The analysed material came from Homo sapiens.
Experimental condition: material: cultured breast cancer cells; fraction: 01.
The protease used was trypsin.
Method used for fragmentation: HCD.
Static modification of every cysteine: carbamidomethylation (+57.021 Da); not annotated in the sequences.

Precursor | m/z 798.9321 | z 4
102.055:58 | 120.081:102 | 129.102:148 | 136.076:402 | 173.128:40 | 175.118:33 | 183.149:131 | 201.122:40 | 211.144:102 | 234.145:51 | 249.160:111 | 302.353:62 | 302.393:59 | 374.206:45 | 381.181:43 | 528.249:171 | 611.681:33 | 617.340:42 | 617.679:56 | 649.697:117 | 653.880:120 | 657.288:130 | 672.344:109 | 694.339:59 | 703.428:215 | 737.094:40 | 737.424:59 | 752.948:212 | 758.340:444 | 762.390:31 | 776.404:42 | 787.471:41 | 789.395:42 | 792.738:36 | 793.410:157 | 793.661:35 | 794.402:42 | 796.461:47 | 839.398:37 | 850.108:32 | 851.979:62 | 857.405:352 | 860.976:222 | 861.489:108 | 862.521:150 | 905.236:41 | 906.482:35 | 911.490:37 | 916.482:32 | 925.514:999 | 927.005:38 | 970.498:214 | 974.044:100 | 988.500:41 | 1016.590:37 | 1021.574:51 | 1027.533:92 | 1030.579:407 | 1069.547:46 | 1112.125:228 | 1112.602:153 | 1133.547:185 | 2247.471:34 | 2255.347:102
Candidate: LRHDKLVPLYAVVSEEPIYIVTEFM(ox)SK
Confidence: very high
PTMs: oxidation on M25
Formula: C148H234N34O42S
Precursor error: +1.6 ppm
Observed mass: 3191.699 Da
Stretches of unproven order: L1-V7, P8-A11, S26-K27
Explained peaks: 234.145: y2; 381.181: y3; 528.249: y4; 657.288: y5; 758.340: y6; 857.405: y7; 970.498: y8; 1133.547: y9; 672.344: y11++; 862.521: b7; 653.880: b11++; 703.428: b12++; 752.948: b13++; 796.461: b14++; 860.976: b15++; 925.514: b16++; 617.340: b16+++; 974.044: b17++; 649.697: b17+++; 1030.579: b18++; 1112.125: b19++; 129.102: y1-H2O; 694.339: y6-CH4SO; 793.410: y7-CH4SO; 839.398: y7-H2O; 787.471: b14-H2O++; 851.979: b15-H2O++; 1021.574: b18-H2O++; 173.128: VT-CO internal; 183.149: PL-CO internal; 201.122: VT internal; 211.144: PL internal; 374.206: PLY internal; 102.055: imm. E; 120.081: imm. F; 136.076: imm. Y; 617.679: b16+++ 13C